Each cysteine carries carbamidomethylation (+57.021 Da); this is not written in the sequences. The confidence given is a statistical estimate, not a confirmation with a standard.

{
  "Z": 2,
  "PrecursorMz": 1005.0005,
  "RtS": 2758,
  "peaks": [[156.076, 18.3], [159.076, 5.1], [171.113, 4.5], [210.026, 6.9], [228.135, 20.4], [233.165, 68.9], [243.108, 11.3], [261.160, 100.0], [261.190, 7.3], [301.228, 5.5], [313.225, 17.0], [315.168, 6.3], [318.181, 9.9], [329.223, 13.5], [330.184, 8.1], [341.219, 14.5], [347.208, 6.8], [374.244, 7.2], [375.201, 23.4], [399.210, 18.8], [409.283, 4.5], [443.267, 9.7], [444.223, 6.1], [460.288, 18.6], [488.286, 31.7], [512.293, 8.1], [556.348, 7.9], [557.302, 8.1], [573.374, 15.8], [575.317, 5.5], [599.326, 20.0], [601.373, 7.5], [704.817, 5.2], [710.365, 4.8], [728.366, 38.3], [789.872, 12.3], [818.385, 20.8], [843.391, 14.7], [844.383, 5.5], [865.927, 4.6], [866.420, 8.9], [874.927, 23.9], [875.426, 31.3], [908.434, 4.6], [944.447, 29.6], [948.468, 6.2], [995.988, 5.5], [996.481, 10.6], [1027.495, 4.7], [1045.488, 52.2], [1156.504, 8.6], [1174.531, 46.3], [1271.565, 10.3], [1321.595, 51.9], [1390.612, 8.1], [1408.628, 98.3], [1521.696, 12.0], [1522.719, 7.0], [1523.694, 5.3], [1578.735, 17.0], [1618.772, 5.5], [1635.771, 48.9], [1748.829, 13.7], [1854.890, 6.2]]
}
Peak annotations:
y1 +H	156.08
y2 +S	243.11
y3 +R	399.21
y4 +L	512.29
y5 +S	599.33
y6 +E	728.37
y7 +D	843.39
y8 +T	944.45
y9 +T	1045.49
y10 +E	1174.53
y11 +F	1321.60
y12 +S	1408.63
y12(2+)	704.82
y13 +L	1521.70
y14 +G	1578.74
y14(2+)	789.87
y15 +G	1635.77
y15(2+)	818.39
y16 +I	1748.83
y16(2+)	874.93
y17(2+) +F	948.47
b2 +LF	261.16
b3 +I	374.24
b5 +GG	488.29
b6 +L	601.37
y6-18	710.37
y10-18	1156.50
y12-18	1390.61
y16-18(2+)	865.93
y16-17(2+)	866.42
b16-17(2+)	875.43
a2	233.17
a5	460.29
a6	573.37
parent-18(2+)	995.99
parent-17(2+)	996.48
int(IG)	171.11
int(IGG)	228.14
int(GGLS)	315.17
int(FIG)	318.18
int(IGGL)	341.22
int(FIGG)	375.20
Peptide matches:
#1 LFIGGLSFETTDESLRSH | 99%
Modifications: none
Elemental formula: C89H137N23O30
Calculated monoisotopic mass: 2007.9902 Da
Error: -1.9 ppm
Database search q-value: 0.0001
Peptide ends: one end was not made by the enzyme
Residues the ladder does not order: none

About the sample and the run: The sample material stems from Homo sapiens. Digestion was done with trypsin.